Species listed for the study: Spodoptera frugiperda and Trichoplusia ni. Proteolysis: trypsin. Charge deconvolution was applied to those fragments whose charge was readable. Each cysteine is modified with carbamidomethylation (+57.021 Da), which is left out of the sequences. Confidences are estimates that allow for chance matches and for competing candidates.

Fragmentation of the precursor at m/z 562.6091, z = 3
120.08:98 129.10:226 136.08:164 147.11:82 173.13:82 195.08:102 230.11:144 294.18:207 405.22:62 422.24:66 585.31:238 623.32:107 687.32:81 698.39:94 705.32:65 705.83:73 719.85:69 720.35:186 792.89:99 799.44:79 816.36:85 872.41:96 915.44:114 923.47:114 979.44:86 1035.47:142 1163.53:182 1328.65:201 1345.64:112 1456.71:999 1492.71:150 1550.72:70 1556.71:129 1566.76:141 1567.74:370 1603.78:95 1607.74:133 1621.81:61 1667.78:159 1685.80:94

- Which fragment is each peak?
  147.11 y1; 294.18 y2; 422.24 y3; 585.31 y4; 698.39 y5; 799.44 y6; 1328.65 y10; 1456.71 y11; 792.89 y12(2+); 230.11 b2; 129.10 y1-H2O; 405.22 y3-NH3; 719.85 y11-H2O(2+); 720.35 y11-NH3(2+); 1566.76 y12-H2O; 1567.74 y12-NH3; 120.08 imm. F; 136.08 imm. Y

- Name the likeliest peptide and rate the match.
  TQQERDETLYQFK [0.99]

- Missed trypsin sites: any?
  Total missed: 1 (after R5).

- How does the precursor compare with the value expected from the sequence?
  Theoretical m/z = 562.6092, thus error = -0.1 ppm.

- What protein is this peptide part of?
  RNA helicase (SFRICE_022835, A0A2H1WYV6, Spodoptera frugiperda), residues 413 to 425 (not unique: other genes encoding it, 3).